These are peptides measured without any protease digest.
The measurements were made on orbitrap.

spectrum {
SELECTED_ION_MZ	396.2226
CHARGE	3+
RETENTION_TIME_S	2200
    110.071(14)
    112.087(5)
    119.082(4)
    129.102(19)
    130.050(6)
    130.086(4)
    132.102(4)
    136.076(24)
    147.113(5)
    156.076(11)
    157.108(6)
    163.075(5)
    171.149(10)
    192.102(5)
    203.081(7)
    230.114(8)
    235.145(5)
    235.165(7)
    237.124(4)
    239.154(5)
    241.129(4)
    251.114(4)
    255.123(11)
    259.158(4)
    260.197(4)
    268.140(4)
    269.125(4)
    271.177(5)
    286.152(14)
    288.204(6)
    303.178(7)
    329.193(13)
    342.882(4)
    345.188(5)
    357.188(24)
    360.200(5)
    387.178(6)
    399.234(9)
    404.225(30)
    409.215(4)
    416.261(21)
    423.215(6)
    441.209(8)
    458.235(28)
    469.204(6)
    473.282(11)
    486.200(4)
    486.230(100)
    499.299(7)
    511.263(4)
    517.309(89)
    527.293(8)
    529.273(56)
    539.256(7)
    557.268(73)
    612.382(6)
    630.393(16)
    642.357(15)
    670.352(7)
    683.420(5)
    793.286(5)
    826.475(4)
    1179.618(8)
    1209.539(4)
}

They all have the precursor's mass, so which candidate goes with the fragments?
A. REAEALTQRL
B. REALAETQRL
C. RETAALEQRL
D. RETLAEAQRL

A, which is REAEALTQRL. Matched b and y ions by option: 11 for A, 8 for B, 7 for C and 4 for D.

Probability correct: 0.99
Identified fragments: Imm-R-NH3 112.087, y1 132.102, TQ internal 230.114, y4^2+ 259.158, b2-H2O 268.140, b2-NH3 269.125, y2-NH3 271.177, b2 286.152, y2 288.204, a3 329.193, b3 357.188, y3-NH3 399.234, y3 416.261, a4 458.235, b4-NH3 469.204, b4 486.230, y4-H2O 499.299, y4 517.309, a5 529.273, b5-H2O 539.256, b5 557.268, y5-H2O 612.382, y5 630.393, a6 642.357, b6 670.352, y6-H2O 683.420